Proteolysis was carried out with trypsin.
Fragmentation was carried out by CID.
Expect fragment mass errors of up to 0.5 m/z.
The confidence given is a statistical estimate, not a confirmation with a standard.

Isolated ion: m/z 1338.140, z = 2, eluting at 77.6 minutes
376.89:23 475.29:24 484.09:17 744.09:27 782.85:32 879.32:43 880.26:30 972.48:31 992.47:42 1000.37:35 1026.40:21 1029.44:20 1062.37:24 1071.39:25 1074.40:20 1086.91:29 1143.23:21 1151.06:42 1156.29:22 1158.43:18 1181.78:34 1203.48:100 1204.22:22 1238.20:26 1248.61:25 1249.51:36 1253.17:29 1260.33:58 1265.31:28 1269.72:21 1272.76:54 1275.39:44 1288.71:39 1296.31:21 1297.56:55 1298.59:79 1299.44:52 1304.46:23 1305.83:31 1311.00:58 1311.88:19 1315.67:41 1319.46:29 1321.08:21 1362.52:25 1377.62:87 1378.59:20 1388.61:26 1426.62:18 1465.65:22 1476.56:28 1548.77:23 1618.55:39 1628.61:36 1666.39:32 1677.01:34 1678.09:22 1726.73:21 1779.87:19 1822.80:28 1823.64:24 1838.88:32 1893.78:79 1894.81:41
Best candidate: GVNPDEAVAFGAAVQGSILSGEGGDETK - highly likely
Modified residues: none
Calculated mass: 2674.2722 Da
Matched intensity: 46%
Bonds covered: 12 of 27
Order not fixed by the main ion series: G1-V2, P4-V8, G16-I18, S20-D25, E26-K28
Annotation: [(376.89, "y3"), (475.29, "y4-NH3"), (879.32, "y9"), (880.26, "y9 13C"), (972.48, "a10"), (992.47, "y10"), (1000.37, "b10"), (1029.44, "a11"), (1203.48, "y25++"), (1249.51, "y13"), (1260.33, "y26++"), (1298.59, "b14"), (1299.44, "b14 13C"), (1377.62, "y14"), (1378.59, "y14 13C"), (1426.62, "b15"), (1465.65, "b16-H2O"), (1476.56, "y15"), (1618.55, "y17"), (1779.87, "b19-NH3"), (1822.80, "y19"), (1823.64, "y19 13C"), (1893.78, "y20"), (1894.81, "y20 13C")]